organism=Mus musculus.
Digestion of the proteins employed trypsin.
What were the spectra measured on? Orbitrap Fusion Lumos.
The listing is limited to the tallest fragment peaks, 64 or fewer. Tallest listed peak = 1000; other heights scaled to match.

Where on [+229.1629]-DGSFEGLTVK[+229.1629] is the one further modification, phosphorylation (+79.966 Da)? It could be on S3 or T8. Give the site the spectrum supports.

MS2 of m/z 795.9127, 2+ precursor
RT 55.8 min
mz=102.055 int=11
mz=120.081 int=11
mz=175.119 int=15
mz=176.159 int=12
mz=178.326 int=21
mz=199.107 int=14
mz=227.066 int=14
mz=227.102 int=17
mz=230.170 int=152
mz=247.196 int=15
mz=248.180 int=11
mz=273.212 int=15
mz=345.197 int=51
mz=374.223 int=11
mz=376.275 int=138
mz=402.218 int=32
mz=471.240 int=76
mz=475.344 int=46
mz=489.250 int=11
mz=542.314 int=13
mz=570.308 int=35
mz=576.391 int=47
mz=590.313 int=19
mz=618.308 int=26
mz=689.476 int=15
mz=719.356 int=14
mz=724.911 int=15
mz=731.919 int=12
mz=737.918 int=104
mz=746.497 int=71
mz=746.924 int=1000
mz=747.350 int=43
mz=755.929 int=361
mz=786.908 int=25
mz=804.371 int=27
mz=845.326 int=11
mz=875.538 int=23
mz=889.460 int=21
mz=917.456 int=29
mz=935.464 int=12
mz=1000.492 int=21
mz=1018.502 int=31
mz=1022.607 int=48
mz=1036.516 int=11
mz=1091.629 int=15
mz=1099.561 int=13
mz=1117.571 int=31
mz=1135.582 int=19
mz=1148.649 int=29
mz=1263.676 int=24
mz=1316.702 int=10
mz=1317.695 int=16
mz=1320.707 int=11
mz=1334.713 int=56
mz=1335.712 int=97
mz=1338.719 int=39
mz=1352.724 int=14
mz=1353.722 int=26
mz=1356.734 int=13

It sits on S3: [+229.1629]-DGS[+79.9663]FEGLTVK[+229.1629]. For y(3) at 576.391, y(5) at 746.497 and y(7) at 1022.607, S3 gives a match and placement on T8 gives none.

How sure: near certain, 99%
Assignments: immonium E = 102.055, immonium F = 120.081, intact tag = 230.170, b(1) = 345.197, a(2) = 374.223, y(1) = 376.275, b(2) = 402.218, b(3)-H3PO4 = 471.240, y(2) = 475.344, y(3) = 576.391, b(4)-H3PO4 = 618.308, y(4) = 689.476, y(5) = 746.497, precursor-H3PO4(2+) = 746.924, b(5)-H3PO4 = 747.350, precursor-H2O(2+) = 786.908, b(6)-H3PO4 = 804.371, b(5) = 845.326, y(6) = 875.538, b(7)-H3PO4 = 917.456, b(8)-H3PO4 = 1018.502, y(7) = 1022.607, y(8)-H3PO4 = 1091.629, b(9)-H3PO4 = 1117.571, y(9)-H3PO4 = 1148.649